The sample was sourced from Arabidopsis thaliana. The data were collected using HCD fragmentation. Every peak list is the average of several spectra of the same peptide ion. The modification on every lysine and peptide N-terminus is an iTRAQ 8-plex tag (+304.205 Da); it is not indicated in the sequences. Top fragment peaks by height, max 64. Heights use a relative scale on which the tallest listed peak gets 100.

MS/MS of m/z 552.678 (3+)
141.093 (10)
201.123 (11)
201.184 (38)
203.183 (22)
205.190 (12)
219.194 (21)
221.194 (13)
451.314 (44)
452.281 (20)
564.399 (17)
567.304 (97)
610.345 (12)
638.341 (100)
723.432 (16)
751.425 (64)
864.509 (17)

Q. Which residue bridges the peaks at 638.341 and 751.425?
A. Subtraction gives 113.084, which matches the residue mass of leucine or isoleucine (L/I) (113.084).

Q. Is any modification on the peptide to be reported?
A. No, nothing to report.

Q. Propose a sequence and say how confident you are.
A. {"FDALLVELK": 0.99}

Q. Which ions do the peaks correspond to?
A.
451.314	y1
452.281	b1
564.399	y2
567.304	b2
610.345	a3
638.341	b3
723.432	a4
751.425	b4
864.509	b5

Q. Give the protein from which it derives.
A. ATP synthase subunit d, mitochondrial (At3g52300, Q9FT52), residues 103 to 111.

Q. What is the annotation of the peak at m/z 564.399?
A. m/z 564.399 = y2; the last 2 residues (LK), charge 1+.

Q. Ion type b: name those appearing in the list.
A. b1, b2, b3, b4 and b5.

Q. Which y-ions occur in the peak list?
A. y1 and y2.